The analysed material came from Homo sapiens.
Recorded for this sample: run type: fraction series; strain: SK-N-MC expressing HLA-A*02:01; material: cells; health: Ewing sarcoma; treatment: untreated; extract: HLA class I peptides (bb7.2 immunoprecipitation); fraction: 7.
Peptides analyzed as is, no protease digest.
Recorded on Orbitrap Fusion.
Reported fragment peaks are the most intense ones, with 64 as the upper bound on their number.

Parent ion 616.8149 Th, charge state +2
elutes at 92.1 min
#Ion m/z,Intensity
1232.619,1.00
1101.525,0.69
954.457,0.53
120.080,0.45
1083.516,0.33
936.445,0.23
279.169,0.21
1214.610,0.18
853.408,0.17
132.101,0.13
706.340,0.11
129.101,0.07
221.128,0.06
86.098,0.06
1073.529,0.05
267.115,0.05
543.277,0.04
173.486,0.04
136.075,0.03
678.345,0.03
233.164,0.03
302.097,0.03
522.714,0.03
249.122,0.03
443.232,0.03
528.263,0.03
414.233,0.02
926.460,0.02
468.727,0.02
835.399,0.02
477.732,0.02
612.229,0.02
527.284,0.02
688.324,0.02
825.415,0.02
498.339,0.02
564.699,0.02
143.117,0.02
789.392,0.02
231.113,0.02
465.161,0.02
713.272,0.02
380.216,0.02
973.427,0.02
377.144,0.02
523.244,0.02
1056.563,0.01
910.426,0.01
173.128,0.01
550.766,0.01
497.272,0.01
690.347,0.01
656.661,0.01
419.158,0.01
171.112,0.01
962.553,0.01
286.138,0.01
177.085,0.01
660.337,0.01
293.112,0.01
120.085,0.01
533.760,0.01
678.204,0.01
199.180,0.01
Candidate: KIGDEYFTFI
Match confidence: 99%
PTMs: none
Elemental formula: C60H85N11O17
Monoisotopic mass: 1231.6125 Da
Mass error: +2.2 ppm
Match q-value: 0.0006
Source protein: T-complex protein 1 subunit gamma (CCT3, P49368)
Protein's organism: Homo sapiens
Order taken from the database: K1-D4
Explained peaks: Imm-L/I at 86.10, Imm-F at 120.08, y1+ at 132.10, Imm-Y at 136.08, internal IG-CO at 143.12, internal IG at 171.11, internal FT-CO at 221.13, internal FT-H2O at 231.11, internal FT at 249.12, y2+ at 279.17, internal IGD at 286.14, internal EY at 293.11, internal GDE at 302.10, y3+ at 380.22, b4+ at 414.23, internal GDEY at 465.16, b8-H2O++ at 468.73, b8++ at 477.73, y4+ at 527.28, b5+ at 543.28, a6+ at 678.35, b6-H2O+ at 688.32, y5+ at 690.35, b6+ at 706.34, a7+ at 825.42, b7-H2O+ at 835.40, b7+ at 853.41, a8+ at 926.46, b8-H2O+ at 936.45, b8+ at 954.46, y8-H2O+ at 973.43, a9+ at 1073.53, b9-H2O+ at 1083.52, b9+ at 1101.53, precursor+ at 1232.62